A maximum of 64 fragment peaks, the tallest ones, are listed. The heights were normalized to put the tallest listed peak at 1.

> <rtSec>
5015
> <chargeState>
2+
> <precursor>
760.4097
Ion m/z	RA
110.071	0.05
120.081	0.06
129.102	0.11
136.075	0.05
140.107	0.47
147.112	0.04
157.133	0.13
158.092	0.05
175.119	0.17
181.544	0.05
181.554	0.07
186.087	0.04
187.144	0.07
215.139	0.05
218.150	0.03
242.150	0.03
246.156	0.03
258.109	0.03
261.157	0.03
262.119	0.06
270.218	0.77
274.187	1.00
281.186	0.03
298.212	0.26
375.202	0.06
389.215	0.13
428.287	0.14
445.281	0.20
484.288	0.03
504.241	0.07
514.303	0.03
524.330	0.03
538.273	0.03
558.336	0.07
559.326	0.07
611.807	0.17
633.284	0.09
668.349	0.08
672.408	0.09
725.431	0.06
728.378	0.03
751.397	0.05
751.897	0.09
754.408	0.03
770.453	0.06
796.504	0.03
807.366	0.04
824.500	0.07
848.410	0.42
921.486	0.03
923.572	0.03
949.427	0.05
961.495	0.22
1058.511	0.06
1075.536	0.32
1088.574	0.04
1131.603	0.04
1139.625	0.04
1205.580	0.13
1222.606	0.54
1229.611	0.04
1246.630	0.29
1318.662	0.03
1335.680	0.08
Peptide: K[Propionyl]LFNLSKEDDVR, probability 85%
Precursor error: +0.4 ppm
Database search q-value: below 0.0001
Protein: Small ribosomal subunit protein eS6 (RPS6, P62753)
Residues: 143-154
Taxon: Homo sapiens
Measured neutral mass: 1518.805 Da
Annotated peaks: y1 (175.12), y2 (274.19), y3 (389.22), y4 (504.24), y5 (633.28), y7 (848.41), y8 (961.50), y9 (1075.54), y9++ (538.27), y10 (1222.61), y10++ (611.81), y11 (1335.68), y11++ (668.35), b2 (298.21), b3 (445.28), b4 (559.33), b5 (672.41), b9 (1131.60), b10 (1246.63), y1-NH3 (158.09), y9-NH3 (1058.51), y10-NH3 (1205.58), y11-NH3 (1318.66), b2-NH3 (281.19), b10-NH3 (1229.61), a1 (157.13), a2 (270.22), p-H2O++ (751.40), p-NH3++ (751.90), int. FN (262.12), int. LFN (375.20), Imm-F (120.08)

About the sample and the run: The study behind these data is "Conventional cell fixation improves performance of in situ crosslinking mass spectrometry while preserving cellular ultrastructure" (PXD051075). Species in the dataset: Escherichia coli and Homo sapiens. Experimental condition: strain: A549; material: cells; treatment: 4% formaldehyde fixation; dose: 1 mM labeling reagent; time: 30 min labeling; medium: Ham's F-12K with 10% FBS. Proteins were subjected to digestion with trypsin. Acquisition details: instrument Orbitrap Eclipse, fragmentation HCD.